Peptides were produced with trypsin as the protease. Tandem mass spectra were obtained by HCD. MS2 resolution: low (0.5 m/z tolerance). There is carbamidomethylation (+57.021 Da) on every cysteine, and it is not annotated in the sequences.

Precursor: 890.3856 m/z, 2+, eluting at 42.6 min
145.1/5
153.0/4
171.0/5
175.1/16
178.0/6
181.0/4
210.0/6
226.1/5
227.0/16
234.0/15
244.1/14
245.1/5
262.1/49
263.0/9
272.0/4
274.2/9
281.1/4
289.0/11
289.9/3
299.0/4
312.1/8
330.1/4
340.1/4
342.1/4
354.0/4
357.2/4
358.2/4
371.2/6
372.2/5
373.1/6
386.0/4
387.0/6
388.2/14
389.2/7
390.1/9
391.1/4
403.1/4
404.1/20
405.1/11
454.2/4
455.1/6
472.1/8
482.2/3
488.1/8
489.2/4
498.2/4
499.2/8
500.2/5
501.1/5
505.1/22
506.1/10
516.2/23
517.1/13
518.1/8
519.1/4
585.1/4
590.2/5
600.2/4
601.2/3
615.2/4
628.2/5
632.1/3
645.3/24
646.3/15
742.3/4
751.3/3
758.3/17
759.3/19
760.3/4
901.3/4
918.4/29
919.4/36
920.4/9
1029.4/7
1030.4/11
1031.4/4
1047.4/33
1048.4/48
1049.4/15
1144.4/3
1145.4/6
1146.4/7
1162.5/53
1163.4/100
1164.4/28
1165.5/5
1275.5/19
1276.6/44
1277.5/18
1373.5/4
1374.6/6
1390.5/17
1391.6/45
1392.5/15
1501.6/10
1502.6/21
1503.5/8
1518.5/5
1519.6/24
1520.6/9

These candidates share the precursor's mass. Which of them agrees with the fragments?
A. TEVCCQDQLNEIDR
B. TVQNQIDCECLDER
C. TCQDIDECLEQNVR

Answer: C

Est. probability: 0.99
Assigned peaks: 175.1 is y1, 274.2 is y2, 388.2 is y3, 516.2 is y4, 645.3 is y5, 758.3 is y6, 918.4 is y7, 1047.4 is y8, 1162.5 is y9, 1275.5 is y10, 1390.5 is y11, 262.1 is b2, 390.1 is b3, 505.1 is b4, 1392.5 is b11, 371.2 is y3-NH3, 498.2 is y4-H2O, 499.2 is y4-NH3, 628.2 is y5-NH3, 901.3 is y7-NH3, 1029.4 is y8-H2O, 1030.4 is y8-NH3, 1144.4 is y9-H2O, 1145.4 is y9-NH3, 1373.5 is y11-NH3, 1501.6 is y12-NH3, 244.1 is b2-H2O, 373.1 is b3-NH3, 488.1 is b4-NH3, 600.2 is b5-H2O, 1374.6 is b11-H2O, 234.0 is a2, 590.2 is a5, 506.1 is b4 M+1, 1031.4 is y8-NH3 M+1